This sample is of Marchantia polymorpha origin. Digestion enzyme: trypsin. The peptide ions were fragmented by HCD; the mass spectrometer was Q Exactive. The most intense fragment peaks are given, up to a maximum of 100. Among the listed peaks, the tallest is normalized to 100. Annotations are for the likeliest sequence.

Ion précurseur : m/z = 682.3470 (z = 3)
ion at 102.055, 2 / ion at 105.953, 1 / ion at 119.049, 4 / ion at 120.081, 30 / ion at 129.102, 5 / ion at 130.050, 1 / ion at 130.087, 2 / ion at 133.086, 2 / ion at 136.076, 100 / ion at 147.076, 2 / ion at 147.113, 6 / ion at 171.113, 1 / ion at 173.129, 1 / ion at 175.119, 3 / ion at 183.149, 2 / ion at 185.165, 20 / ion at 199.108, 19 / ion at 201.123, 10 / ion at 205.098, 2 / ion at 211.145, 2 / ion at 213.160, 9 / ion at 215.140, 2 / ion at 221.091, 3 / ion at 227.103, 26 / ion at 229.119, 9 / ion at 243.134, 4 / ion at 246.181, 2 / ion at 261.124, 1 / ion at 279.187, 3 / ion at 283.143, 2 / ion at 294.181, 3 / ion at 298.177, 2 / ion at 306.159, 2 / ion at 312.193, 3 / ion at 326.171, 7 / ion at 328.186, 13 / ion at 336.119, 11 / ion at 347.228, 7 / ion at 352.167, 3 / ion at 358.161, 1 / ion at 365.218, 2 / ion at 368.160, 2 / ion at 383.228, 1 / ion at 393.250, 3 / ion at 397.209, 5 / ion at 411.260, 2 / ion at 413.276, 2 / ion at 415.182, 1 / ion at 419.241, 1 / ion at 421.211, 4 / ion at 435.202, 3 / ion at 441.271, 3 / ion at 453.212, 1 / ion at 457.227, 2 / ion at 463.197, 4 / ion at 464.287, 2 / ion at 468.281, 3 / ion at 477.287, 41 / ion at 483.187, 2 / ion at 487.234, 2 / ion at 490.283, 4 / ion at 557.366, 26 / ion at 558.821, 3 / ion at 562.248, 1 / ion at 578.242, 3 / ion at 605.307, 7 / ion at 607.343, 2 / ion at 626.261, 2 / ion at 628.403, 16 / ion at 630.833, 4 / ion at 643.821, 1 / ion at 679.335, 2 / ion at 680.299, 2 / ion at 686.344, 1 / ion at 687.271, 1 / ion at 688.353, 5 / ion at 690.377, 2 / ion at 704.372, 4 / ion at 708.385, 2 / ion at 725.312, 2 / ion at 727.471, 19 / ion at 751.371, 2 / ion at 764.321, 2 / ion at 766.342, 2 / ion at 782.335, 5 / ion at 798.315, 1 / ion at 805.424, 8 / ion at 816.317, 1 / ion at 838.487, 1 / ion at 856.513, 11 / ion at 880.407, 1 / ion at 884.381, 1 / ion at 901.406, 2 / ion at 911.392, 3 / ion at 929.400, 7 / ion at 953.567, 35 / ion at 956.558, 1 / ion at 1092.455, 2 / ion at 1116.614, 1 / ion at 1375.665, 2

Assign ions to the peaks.
y1 (147.113); y2 (246.181); y3 (347.228); y5 (557.366); y5++ (279.187); y6 (628.403); y7 (727.471); y8 (856.513); y9 (953.567); y9++ (477.287); y10++ (558.821); b2 (221.091); b3 (336.119); b5 (578.242); b6 (725.312); b7 (782.335); b8 (929.400); y1-H2O (129.102); y1-NH3 (130.087); y9-H2O++ (468.281); b7-H2O (764.321); b8-H2O (911.392); a8 (901.406); int. VA (171.113); int. TV-CO (173.129); int. PI-CO (183.149); int. PE-CO (199.108); int. TV (201.123); int. FG (205.098); int. PI (211.145); int. IT (215.140); int. PE (227.103); int. DI (229.119); int. IE (243.134); int. YP (261.124); int. PIT-H2O (294.181); int. PIT (312.193); int. PEV (326.171); int. FGF (352.167); int. DIE (358.161); int. GFY (368.160); int. APIT (383.228); int. PEVA (397.209); int. PITV (411.260); int. GDIE (415.182); int. PEVAPI (607.343); imm E (102.055); imm F (120.081); imm Y (136.076)

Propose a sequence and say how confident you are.
YGDIEFGFYPEVAPITVK
Chance of being right: 0.99

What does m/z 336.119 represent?
The identity of the m/z 336.119 peak is b3: the first 3 residues (YGD), charge 1+.

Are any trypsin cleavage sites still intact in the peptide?
The peptide contains none.

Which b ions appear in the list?
b2, b3, b5, b6, b7 and b8.